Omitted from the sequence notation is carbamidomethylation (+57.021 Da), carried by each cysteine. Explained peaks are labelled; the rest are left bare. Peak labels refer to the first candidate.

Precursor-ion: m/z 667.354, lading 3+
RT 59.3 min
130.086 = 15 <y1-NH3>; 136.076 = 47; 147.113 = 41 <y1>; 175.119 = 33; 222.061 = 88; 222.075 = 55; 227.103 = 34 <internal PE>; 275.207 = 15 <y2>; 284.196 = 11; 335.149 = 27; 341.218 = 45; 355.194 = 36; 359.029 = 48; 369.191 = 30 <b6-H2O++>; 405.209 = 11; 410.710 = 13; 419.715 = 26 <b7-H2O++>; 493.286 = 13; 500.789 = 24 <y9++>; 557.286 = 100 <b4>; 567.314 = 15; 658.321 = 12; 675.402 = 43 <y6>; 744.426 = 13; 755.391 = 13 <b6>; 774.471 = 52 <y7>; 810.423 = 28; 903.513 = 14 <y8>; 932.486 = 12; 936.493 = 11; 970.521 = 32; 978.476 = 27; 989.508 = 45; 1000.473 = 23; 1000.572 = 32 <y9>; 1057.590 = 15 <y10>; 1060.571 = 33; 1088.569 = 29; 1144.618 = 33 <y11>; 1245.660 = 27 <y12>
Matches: {"[Acetyl]-MRINPTTSGPEVSALEKK": "99%"}
Formula: C85H146N24O29S | Explained intensity: 42% | Cleavages seen: 10 of 17 | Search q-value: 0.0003 | Measured neutral mass: 1999.040 Da | Order not fixed by the main ion series: M1-N4, P5-T6, S13-E16

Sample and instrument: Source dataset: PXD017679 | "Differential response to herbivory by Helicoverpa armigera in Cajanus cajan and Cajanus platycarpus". The origin of the sample is Cajanus cajan. Experimental condition: material: leaf. Protein cleavage by trypsin. Data were collected on Q Exactive HF.